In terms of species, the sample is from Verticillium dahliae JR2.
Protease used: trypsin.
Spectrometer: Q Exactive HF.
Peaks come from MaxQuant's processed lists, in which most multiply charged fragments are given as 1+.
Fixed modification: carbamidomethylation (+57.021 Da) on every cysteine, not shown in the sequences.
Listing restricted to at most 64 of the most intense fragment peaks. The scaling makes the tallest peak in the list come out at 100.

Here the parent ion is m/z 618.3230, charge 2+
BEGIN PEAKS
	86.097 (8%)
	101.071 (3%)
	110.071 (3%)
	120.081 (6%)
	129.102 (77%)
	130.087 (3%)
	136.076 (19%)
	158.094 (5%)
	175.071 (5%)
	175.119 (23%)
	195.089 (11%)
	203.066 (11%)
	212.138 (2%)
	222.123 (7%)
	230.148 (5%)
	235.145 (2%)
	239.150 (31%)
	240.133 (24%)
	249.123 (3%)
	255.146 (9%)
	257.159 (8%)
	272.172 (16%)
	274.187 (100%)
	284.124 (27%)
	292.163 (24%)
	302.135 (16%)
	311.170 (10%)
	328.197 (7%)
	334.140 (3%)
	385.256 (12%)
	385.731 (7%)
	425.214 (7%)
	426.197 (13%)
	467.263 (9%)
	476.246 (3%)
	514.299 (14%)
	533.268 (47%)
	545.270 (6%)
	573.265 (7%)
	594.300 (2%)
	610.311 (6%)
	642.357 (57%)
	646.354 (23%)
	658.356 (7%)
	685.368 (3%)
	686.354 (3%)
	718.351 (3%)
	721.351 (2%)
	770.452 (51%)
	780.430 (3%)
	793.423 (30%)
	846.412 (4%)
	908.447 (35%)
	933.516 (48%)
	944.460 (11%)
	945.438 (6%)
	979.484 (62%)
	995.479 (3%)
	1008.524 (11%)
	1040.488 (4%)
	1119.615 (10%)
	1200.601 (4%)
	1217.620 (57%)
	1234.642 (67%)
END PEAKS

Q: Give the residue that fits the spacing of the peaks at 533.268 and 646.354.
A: The distance between the peaks is 113.086, which fits the residue mass of leucine or isoleucine (L/I), 113.084.

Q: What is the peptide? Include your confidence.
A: {"QKADFIGSDVR": "99%"}

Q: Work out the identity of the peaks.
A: 175.119 y_1 | 274.187 y_2 | 476.246 y_4 | 533.268 y_5 | 646.354 y_6 | 793.423 y_7 | 908.447 y_8 | 979.484 y_9 | 257.159 b_2 | 328.197 b_3 | 158.094 y_1-NH3 | 239.150 b_2-H2O | 240.133 b_2-NH3 | 311.170 b_3-NH3 | 425.214 b_4-H2O | 426.197 b_4-NH3 | 573.265 b_5-NH3 | 685.368 b_6-H2O | 686.354 b_6-NH3 | 945.438 b_9-NH3 | 101.071 a_1 | 175.071 SD-CO internal | 203.066 SD internal | 284.124 SDV-H2O internal | 302.135 SDV internal | 334.140 ADF internal | 86.097 immonium L/I | 120.081 immonium F

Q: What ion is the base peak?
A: What appears at m/z 274.187 is y_2, namely the last 2 residues (VR), charge 1+.

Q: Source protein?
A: mitochondrial processing peptidase (BJF96_g809, A0A2J8CFV5), residues 259 to 269.